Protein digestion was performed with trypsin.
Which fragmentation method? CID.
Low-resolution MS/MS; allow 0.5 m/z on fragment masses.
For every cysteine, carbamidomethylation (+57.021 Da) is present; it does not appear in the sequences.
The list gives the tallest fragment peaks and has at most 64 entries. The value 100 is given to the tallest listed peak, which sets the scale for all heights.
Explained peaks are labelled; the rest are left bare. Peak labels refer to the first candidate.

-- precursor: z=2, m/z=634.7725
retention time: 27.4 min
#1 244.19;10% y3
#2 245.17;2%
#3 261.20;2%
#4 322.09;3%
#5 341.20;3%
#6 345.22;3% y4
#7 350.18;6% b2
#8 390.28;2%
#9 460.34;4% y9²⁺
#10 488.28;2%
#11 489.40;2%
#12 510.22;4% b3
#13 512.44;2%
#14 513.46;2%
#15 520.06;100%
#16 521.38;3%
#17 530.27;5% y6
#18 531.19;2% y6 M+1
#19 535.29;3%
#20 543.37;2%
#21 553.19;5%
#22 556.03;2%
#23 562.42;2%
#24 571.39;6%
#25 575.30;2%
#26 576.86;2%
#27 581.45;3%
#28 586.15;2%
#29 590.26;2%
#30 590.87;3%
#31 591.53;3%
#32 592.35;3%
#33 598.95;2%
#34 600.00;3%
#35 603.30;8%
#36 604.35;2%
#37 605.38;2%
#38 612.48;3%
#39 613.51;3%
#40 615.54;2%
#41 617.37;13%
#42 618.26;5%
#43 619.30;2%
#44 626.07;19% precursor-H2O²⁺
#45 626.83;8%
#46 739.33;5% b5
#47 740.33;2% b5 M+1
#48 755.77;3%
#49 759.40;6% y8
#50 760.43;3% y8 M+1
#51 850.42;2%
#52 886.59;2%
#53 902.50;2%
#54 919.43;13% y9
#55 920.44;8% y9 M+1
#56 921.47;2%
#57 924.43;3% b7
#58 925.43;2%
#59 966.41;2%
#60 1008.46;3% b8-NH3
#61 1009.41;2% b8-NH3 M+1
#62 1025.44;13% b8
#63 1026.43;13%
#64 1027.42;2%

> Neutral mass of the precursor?
In daltons, 1267.530, from (m/z − 1.00728) × 2.

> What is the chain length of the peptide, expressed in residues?
Its length is 11 residues.

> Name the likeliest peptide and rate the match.
YWCNDGKTPGA
Certainty: almost certain

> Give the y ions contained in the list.
y3, y4, y6, y8 and y9.

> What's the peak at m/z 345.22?
The peak at m/z 345.22 comes from y4, that is, the last 4 residues (TPGA), charge 1+.

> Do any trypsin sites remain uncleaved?
1, C-terminal to K7.